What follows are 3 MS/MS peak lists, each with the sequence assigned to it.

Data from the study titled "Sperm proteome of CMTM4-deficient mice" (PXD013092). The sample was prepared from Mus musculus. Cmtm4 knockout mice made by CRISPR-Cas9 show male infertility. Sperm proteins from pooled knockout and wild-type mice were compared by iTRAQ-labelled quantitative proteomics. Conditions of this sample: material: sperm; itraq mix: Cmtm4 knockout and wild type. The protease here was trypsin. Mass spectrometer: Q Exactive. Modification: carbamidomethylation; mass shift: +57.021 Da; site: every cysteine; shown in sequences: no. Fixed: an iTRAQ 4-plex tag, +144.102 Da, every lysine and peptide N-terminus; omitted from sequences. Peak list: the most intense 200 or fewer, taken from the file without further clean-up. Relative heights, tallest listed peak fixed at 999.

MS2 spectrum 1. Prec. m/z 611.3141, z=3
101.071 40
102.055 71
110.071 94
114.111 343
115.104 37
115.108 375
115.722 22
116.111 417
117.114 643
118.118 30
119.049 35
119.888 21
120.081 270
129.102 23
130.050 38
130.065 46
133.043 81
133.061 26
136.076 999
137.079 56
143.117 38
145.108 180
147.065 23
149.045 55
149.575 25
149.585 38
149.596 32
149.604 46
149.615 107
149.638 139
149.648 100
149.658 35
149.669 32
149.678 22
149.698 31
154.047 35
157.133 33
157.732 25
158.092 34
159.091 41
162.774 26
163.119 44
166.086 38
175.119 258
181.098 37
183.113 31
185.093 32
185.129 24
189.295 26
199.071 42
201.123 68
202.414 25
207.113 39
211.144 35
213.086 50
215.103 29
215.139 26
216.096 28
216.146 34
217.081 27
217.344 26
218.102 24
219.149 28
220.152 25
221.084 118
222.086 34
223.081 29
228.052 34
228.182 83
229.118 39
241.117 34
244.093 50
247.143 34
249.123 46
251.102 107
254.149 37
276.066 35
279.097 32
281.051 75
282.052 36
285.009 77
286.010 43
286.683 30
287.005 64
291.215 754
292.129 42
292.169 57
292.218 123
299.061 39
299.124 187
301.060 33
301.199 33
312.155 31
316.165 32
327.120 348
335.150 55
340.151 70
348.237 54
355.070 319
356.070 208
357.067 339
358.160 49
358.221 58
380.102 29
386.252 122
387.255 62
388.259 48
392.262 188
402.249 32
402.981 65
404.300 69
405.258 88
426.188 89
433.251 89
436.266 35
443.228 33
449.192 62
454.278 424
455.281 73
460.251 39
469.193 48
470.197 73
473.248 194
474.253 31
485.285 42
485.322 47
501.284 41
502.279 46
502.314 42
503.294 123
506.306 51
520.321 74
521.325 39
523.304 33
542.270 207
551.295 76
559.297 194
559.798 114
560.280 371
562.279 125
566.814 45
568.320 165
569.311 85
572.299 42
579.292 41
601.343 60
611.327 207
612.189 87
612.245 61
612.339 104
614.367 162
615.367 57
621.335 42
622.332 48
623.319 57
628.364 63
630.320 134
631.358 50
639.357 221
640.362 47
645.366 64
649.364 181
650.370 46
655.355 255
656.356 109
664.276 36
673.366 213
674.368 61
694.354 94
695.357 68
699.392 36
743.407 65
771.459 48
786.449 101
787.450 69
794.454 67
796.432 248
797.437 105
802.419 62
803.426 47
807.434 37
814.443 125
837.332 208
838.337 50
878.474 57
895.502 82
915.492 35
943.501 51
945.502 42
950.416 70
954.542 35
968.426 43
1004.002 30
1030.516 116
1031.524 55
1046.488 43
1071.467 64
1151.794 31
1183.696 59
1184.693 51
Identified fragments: 102.055 = imm(E), 114.111 = reporter, 115.104 = reporter, 115.108 = reporter, 116.111 = reporter, 117.114 = reporter, 118.118 = reporter 13C, 136.076 = imm(Y), 137.079 = imm(Y) 13C, 145.108 = cleaved tag, 291.215 = y1, 292.218 = y1 13C, 340.151 = int. LED-H2O, 358.160 = int. LED, 358.221 = b2, 436.266 = y2-H2O, 454.278 = y2, 455.281 = y2 13C, 473.248 = b3, 474.253 = b3 13C, 542.270 = b4-H2O, 551.295 = y3-NH3, 560.280 = b4, 568.320 = y3, 622.332 = y4-NH3, 639.357 = y4, 640.362 = y4 13C, 645.366 = a5, 655.355 = b5-H2O, 656.356 = b5-H2O 13C, 673.366 = b5, 674.368 = b5 13C, 786.449 = b6, 787.450 = b6 13C, 802.419 = y5, 803.426 = y5 13C, 915.492 = b7, 1030.516 = b8, 1031.524 = b8 13C, 1046.488 = y7
Possible peptides:
- NVDSILEDYANYK 0.99
Modifications: only the fixed ones; Formula: C76[13C]6H126N18[15N]2O27

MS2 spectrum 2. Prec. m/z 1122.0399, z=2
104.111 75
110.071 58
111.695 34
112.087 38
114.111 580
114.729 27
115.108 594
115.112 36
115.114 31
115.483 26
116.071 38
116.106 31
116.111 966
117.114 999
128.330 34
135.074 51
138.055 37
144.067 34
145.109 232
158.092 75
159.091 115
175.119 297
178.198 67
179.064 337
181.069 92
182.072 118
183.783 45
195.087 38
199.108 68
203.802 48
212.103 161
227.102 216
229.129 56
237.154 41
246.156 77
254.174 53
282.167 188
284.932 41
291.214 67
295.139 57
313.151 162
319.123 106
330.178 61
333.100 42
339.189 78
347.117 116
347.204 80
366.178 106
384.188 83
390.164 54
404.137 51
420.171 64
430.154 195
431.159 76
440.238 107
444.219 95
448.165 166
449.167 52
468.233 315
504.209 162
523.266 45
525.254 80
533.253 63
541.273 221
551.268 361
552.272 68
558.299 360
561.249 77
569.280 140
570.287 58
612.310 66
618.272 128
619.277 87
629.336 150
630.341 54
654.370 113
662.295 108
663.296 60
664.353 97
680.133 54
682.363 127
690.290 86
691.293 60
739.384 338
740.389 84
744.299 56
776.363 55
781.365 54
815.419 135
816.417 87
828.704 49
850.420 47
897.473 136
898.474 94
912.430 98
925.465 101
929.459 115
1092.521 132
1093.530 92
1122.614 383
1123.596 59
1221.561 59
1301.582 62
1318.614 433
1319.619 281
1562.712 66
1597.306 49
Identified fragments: 110.071 = imm(H), 112.087 = imm(R-NH3), 114.111 = reporter, 115.108 = reporter, 115.112 = reporter, 115.114 = reporter, 116.106 = reporter, 116.111 = reporter, 117.114 = reporter, 145.109 = cleaved tag, 158.092 = y1-NH3, 159.091 = imm(W), 175.119 = y1, 199.108 = int. PE-CO, 212.103 = int. PN, 227.102 = int. PE, 229.129 = y2-NH3, 246.156 = y2, 254.174 = a1, 282.167 = b1, 295.139 = int. PNT-H2O, 313.151 = int. PNT, 330.178 = y3-NH3, 339.189 = b2, 347.204 = y3, 384.188 = int. APNT, 390.164 = int. PEY, 440.238 = a3, 444.219 = y4-NH3, 468.233 = b3, 504.209 = int. PEYN, 541.273 = y5-NH3, 551.268 = b4-H2O, 552.272 = b4-H2O 13C, 558.299 = y5, 569.280 = b4, 570.287 = b4 13C, 612.310 = y6-NH3, 629.336 = y6, 630.341 = y6 13C, 654.370 = a5, 664.353 = b5-H2O, 682.363 = b5, 690.290 = int. PEYNW, 691.293 = int. PEYNW 13C, 739.384 = b6, 740.389 = b6 13C, 781.365 = y13++, 815.419 = y7, 816.417 = y7 13C, 897.473 = a7, 898.474 = a7 13C, 912.430 = y8-NH3, 925.465 = b7, 929.459 = y8, 1092.521 = y9, 1093.530 = y9 13C, 1221.561 = y10, 1301.582 = y11-NH3, 1318.614 = y11, 1319.619 = y11 13C
Possible peptides:
- HGETLGWPEYNWAPNTAR 0.99
Modifications: only the fixed ones; Formula: C99[13C]3H143N28[15N]O29

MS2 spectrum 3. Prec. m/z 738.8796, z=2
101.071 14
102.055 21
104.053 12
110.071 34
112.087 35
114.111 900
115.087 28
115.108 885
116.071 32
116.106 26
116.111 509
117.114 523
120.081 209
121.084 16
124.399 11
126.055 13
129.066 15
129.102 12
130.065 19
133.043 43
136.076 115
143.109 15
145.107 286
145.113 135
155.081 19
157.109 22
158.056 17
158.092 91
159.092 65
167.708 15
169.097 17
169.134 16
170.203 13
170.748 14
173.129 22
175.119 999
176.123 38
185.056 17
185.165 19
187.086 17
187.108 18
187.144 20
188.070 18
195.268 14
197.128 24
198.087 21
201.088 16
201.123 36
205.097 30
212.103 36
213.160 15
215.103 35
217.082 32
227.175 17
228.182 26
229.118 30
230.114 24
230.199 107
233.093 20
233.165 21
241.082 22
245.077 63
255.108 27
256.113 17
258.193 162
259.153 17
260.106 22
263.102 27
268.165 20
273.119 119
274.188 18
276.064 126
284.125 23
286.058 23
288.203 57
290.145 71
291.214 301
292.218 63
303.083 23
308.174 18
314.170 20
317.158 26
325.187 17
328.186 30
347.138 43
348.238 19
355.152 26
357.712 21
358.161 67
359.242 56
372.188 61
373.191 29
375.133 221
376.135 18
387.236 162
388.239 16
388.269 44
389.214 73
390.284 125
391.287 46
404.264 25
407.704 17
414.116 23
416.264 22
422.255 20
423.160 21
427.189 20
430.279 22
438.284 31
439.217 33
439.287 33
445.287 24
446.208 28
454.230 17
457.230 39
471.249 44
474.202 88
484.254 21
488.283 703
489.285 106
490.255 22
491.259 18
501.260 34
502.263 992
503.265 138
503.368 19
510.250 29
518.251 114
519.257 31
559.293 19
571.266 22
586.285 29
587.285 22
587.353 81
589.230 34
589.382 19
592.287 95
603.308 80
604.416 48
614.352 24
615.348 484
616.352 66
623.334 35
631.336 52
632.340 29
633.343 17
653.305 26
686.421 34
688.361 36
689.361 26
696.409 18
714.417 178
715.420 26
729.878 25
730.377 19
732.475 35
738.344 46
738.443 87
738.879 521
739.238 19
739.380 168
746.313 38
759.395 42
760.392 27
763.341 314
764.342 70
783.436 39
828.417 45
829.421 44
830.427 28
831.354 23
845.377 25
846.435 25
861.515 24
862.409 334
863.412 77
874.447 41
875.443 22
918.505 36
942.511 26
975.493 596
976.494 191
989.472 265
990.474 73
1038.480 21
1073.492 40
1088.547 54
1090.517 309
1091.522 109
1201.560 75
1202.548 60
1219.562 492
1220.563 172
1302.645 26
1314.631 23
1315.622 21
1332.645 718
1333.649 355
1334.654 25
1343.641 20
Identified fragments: 102.055 = imm(E), 112.087 = imm(R-NH3), 114.111 = reporter, 115.108 = reporter, 116.106 = reporter, 116.111 = reporter, 117.114 = reporter, 133.043 = imm(C(cam)), 157.109 = y1-H2O, 158.092 = y1-NH3, 175.119 = y1, 176.123 = y1 13C, 185.165 = int. LV-CO, 187.108 = int. DV-CO, 201.123 = int. DL-CO, 213.160 = int. LV, 215.103 = int. DV, 217.082 = int. ED-CO, 229.118 = int. DL, 230.199 = a1, 245.077 = int. ED, 258.193 = b1, 260.106 = int. VC, 273.119 = y2-NH3, 276.064 = int. CD, 290.145 = y2, 314.170 = int. DVV, 328.186 = int. DLV, 358.161 = int. EDL, 359.242 = a2, 372.188 = y3-NH3, 373.191 = int. LVC, 375.133 = int. VCD, 376.135 = int. VCD 13C, 387.236 = b2, 388.239 = b2 13C, 389.214 = y3, 457.230 = int. EDLV, 474.202 = int. VCDV, 484.254 = b3-H2O, 488.283 = y4, 489.285 = y4 13C, 502.263 = b3, 503.265 = b3 13C, 586.285 = y5-NH3, 587.285 = y5-NH3 13C, 587.353 = a4, 603.308 = y5, 615.348 = b4, 616.352 = b4 13C, 686.421 = a5, 696.409 = b5-H2O, 714.417 = b5, 715.420 = b5 13C, 729.878 = parent-H2O++, 730.377 = parent-H2O++ 13C, 738.879 = parent++, 739.380 = parent++ 13C, 746.313 = y6-NH3, 763.341 = y6, 764.342 = y6 13C, 845.377 = y7-NH3, 862.409 = y7, 863.412 = y7 13C, 874.447 = b6, 875.443 = b6 13C, 975.493 = y8, 976.494 = y8 13C, 989.472 = b7, 990.474 = b7 13C, 1073.492 = y9-NH3, 1088.547 = b8, 1090.517 = y9, 1091.522 = y9 13C, 1201.560 = y10-H2O, 1219.562 = y10, 1220.563 = y10 13C, 1302.645 = b10
Possible peptides:
- LEDLVCDVVDR 0.99
Modifications: only the fixed ones; Formula: C59[13C]3H105N16[15N]O22S